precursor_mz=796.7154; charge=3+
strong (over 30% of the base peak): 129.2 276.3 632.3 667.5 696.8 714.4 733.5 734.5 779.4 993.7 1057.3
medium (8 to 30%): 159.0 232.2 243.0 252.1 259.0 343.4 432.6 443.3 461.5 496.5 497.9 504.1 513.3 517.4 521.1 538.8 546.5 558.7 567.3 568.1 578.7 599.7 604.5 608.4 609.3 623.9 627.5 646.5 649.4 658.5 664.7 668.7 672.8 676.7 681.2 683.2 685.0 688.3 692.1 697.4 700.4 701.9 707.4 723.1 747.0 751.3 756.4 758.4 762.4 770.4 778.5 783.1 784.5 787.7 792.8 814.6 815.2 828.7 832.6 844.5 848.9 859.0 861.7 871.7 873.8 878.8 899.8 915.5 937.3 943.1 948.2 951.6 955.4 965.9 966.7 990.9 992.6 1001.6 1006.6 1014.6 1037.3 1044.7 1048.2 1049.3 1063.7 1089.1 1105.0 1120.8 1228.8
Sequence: FKGAEKTNVEEYC[Carbamidomethyl]VSEGWVR (confident, 99%)
Formula: C105H158N28O34S
Calculated monoisotopic mass: 2387.1216 Da
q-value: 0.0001
Protein: DUF3297 family protein (BK022_07320, A0A1S1P7L2)
Neutral mass: 2387.124 Da
Assignments:
y18^2+ 1057.3
y6 733.5
b2 276.3
y6 isotope 734.5
y8 992.6
y4 517.4
y5 646.5
y7 832.6
y11^2+ 707.4
b14^2+ 828.7

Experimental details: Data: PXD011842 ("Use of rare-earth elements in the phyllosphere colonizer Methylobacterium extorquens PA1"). Origin (species): Methylorubrum extorquens PA1. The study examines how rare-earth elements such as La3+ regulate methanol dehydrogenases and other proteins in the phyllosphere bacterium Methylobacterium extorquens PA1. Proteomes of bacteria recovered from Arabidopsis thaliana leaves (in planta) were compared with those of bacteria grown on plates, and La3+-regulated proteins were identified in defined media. Proteins were digested with trypsin. Data were collected with HCD fragmentation on Orbitrap Fusion. The fragment scans are low resolution (about ±0.5 m/z).